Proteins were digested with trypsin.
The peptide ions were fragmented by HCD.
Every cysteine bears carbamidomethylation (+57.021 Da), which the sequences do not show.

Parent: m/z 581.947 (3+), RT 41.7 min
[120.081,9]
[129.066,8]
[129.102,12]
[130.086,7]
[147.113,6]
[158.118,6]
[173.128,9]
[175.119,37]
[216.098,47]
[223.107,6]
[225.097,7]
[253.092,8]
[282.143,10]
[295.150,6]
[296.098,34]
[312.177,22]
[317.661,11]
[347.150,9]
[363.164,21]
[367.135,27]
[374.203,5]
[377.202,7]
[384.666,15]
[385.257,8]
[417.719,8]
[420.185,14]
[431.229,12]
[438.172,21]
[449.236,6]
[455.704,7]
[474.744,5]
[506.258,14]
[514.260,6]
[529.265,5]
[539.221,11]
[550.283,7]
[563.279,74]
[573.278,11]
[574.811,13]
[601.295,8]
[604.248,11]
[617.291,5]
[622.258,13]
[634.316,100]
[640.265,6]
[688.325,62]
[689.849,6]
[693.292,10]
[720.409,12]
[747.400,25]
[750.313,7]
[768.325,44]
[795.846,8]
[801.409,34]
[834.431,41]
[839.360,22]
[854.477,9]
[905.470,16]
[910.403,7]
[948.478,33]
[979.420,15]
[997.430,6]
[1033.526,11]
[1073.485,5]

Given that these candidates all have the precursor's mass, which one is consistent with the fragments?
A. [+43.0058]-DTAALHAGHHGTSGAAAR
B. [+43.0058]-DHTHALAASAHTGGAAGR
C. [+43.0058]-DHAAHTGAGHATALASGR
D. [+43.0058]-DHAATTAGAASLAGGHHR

D fits best. b and y ions with a match: 1 for A, 3 for B, 4 for C and 26 for D.

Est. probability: 0.99
Assignments: 129.066 internal AG | 175.119 y1 | 282.143 y5(2+) | 295.150 y2-NH3 | 296.098 b2 | 312.177 y2 | 317.661 y6(2+) | 347.150 b7-H2O(2+) | 367.135 b3 | 374.203 y7(2+) | 384.666 b8(2+) | 417.719 y8(2+) | 420.185 b9(2+) | 438.172 b4 | 449.236 y3 | 455.704 b10(2+) | 506.258 y4 | 529.265 y17(3+) | 539.221 b5 | 563.279 y5 | 617.291 y6-NH3 | 622.258 b6-H2O | 634.316 y6 | 640.265 b6 | 693.292 b7-H2O | 747.400 y7 | 750.313 b8-H2O | 768.325 b8 | 834.431 y8 | 839.360 b9 | 905.470 y9 | 910.403 b10 | 979.420 b11-H2O | 997.430 b11 | 1033.526 y11